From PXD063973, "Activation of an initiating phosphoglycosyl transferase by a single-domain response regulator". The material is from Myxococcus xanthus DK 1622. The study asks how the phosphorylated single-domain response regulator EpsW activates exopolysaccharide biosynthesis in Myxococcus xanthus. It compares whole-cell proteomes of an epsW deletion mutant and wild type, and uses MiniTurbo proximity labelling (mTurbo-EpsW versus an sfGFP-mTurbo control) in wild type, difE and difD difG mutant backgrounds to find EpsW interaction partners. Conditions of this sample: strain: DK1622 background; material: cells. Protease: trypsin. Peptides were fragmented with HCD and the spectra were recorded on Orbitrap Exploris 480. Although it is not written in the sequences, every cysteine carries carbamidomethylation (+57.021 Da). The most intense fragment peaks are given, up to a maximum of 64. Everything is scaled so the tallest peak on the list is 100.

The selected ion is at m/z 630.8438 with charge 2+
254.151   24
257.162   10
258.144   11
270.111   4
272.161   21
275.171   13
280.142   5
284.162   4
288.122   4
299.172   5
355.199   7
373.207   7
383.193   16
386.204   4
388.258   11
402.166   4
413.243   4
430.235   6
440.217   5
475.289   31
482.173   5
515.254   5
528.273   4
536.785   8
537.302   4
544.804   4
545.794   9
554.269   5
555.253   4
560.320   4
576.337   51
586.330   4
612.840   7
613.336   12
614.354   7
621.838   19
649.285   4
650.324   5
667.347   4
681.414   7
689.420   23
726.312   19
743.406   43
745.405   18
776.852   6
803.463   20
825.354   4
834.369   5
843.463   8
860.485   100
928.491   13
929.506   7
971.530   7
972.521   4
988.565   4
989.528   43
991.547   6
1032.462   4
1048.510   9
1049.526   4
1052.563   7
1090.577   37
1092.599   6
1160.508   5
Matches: {"GLTEGNITSLQK": "confident, 99%"}
Modifications: none
Elemental formula: C53H93N15O20
Theoretical neutral mass: 1259.6721 Da
Mass error: +0.7 ppm
Bond coverage: 9 of 11
Protein match: CRISPR-associated protein Cas7/Cst2/DevR (devR, Q07765)
Location: 21-32
Observed mass: 1259.673 Da
What each peak is: y2 275.171 | y3 388.258 | y4 475.289 | y5 576.337 | y6 689.420 | y7 803.463 | y8 860.485 | y9 989.528 | y10 1090.577 | y10 2+ 545.794 | b3 272.161 | y2-H2O 257.162 | y2-NH3 258.144 | y8-NH3 843.463 | y10-H2O 2+ 536.785 | b3-H2O 254.151 | b4-H2O 383.193 | b5-H2O 440.217 | b7-H2O 667.347 | prec-H2O 2+ 621.838 | int GNIT 386.204